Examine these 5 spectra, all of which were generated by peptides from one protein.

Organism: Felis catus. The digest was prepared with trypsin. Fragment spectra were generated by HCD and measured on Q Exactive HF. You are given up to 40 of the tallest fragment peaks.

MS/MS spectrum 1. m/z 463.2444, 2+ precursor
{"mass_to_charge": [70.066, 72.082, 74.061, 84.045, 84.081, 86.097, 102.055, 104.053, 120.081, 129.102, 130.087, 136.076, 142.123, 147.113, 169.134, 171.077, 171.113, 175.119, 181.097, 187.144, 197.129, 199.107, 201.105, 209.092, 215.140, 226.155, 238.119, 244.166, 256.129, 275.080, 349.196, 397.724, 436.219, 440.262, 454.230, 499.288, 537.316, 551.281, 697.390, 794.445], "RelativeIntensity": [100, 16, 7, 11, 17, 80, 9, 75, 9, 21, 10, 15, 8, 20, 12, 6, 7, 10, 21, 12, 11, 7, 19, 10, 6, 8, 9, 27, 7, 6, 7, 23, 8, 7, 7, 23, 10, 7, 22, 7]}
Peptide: MPPTPSAPK
Probability correct: 0.99
Alternatives: none
Peak assignments:
mz,ion
147.113,y(1)
244.166,y(2)
499.288,y(5)
697.390,y(7)
349.196,y(7)^2
794.445,y(8)
397.724,y(8)^2
129.102,y(1)-H2O
130.087,y(1)-NH3
226.155,y(2)-H2O
201.105,a(2)
171.113,int(PT-CO)
181.097,int(PT-H2O)
199.107,int(PT)
238.119,int(PSA-H2O)
256.129,int(PSA)
454.230,int(PTPSA)
551.281,int(PPTPSA)
70.066,Imm-P
74.061,Imm-T
84.081,Imm-K-NH3
104.053,Imm-M

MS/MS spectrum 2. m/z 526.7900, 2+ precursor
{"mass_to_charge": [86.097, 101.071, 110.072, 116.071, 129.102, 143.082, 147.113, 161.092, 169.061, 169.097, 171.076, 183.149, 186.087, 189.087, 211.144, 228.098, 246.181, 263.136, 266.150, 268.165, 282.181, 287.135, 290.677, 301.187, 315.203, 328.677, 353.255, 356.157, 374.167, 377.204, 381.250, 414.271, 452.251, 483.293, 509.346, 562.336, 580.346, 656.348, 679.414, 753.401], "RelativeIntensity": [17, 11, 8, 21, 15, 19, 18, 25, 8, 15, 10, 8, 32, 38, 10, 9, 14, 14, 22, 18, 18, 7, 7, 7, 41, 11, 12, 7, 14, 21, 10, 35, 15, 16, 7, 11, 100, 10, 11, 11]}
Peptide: STGQVPPAPAK
Probability correct: 0.99
Alternatives: none
Peak assignments:
mz,ion
147.113,y(1)
315.203,y(3)
483.293,y(5)
580.346,y(6)
290.677,y(6)^2
679.414,y(7)
189.087,b(2)
374.167,b(4)
129.102,y(1)-H2O
171.076,b(2)-H2O
228.098,b(3)-H2O
356.157,b(4)-H2O
161.092,a(2)
169.097,int(PA)
186.087,int(GQ)
266.150,int(PPA)
287.135,int(TGQ)
101.071,Imm-Q

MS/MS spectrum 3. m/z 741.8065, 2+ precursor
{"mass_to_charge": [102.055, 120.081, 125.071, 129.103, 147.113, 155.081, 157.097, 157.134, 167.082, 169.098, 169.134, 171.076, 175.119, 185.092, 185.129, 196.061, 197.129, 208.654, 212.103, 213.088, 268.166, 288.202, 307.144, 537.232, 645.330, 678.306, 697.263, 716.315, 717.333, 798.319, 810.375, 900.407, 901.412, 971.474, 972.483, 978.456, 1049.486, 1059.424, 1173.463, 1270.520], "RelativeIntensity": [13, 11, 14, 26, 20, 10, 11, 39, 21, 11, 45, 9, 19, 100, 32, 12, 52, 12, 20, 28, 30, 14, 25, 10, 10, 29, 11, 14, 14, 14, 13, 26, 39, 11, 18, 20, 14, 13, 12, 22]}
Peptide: DPPNFNTC[Carbamidomethyl]TEC[Carbamidomethyl]K
Probability correct: 0.99
Alternatives: none
Peak assignments:
mz,ion
147.113,y(1)
307.144,y(2)
537.232,y(4)
697.263,y(5)
798.319,y(6)
1059.424,y(8)
1173.463,y(9)
1270.520,y(10)
213.088,b(2)
129.103,y(1)-H2O
185.092,a(2)
102.055,Imm-E
120.081,Imm-F

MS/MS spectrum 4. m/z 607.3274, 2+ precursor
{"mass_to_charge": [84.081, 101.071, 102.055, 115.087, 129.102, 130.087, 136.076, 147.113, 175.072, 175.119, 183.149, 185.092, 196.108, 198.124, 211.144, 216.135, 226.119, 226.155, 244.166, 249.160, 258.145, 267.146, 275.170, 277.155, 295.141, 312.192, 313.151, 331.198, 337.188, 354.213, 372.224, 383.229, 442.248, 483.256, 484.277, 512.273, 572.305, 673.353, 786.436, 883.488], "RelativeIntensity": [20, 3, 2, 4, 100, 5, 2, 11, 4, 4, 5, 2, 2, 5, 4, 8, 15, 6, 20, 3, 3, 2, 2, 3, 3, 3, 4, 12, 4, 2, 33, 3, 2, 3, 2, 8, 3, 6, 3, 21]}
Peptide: DSKPLTAEPQK
Probability correct: 0.99
Alternatives: none
Peak assignments:
mz,ion
147.113,y(1)
275.170,y(2)
372.224,y(3)
572.305,y(5)
673.353,y(6)
786.436,y(7)
883.488,y(8)
442.248,y(8)^2
129.102,y(1)-H2O
130.087,y(1)-NH3
258.145,y(2)-NH3
354.213,y(3)-H2O
483.256,y(4)-H2O
313.151,b(3)-H2O
175.072,a(2)
312.192,int(PLT)
383.229,int(PLTA)
512.273,int(PLTAE)
84.081,Imm-K-NH3
101.071,Imm-Q
102.055,Imm-E

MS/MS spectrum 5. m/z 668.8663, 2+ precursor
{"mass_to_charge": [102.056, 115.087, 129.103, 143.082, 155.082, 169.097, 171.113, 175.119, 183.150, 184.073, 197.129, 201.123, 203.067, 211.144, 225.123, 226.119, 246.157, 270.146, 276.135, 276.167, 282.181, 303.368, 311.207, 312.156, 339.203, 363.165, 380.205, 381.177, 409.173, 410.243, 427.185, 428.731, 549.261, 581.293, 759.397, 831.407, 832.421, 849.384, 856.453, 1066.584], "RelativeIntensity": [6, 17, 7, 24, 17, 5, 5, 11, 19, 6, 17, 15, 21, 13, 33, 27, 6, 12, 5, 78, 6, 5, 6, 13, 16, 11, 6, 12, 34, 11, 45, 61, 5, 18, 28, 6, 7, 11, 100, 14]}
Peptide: AAAGPLPPISADTR
Probability correct: 0.99
Alternatives: none
Peak assignments:
mz,ion
175.119,y(1)
276.167,y(2)
549.261,y(5)
759.397,y(7)
380.205,y(7)^2
856.453,y(8)
428.731,y(8)^2
1066.584,y(10)
143.082,b(2)
115.087,a(2)
155.082,int(GP)
183.150,int(PL-CO)
201.123,int(IS)
211.144,int(PL)
226.119,int(AGP)
339.203,int(AGPL)
581.293,int(PPISAD)

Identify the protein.
Piccolo presynaptic cytomatrix protein (PCLO, A0ABI7YPI8).